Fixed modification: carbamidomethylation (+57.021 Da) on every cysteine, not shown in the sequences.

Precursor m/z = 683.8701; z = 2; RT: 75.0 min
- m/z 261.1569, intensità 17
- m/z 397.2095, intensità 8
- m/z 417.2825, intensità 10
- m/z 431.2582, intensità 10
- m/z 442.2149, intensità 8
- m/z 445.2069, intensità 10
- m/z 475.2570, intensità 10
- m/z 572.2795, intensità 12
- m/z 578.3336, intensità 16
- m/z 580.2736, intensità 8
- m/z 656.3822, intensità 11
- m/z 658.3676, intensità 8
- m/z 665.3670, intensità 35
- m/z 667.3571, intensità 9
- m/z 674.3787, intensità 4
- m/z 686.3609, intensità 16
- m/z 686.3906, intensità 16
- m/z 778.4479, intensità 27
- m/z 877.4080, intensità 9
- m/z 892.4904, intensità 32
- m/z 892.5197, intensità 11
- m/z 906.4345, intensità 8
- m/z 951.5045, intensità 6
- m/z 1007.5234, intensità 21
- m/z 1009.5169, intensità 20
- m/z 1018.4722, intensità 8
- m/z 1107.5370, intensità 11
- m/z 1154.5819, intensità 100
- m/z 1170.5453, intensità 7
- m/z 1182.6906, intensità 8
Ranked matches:
  VLFDNISFGINK, 0.99
Formula: C64H99N15O18
Theoretical neutral mass: 1365.7293 Da
Matched intensity: 59%
Bonds covered: 8 of 11
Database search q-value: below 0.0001
Precursor neutral mass: 1365.726 Da
Order not fixed by the main ion series: V1-L2, G9-I10, N11-K12
Assigned peaks: {"y10": 1154.58, "y6": 665.37, "y8": 892.49, "y7": 778.45, "y9": 1007.52, "y2": 261.16, "y5": 578.33, "b5-NH3": 572.28, "y4": 431.26, "b4": 475.26}

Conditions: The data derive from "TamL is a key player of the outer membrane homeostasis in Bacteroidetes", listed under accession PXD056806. Organism of origin: Flavobacterium johnsoniae. Experimental condition: medium: CYE medium. The sample was digested using trypsin. Acquisition was done on timsTOF Pro.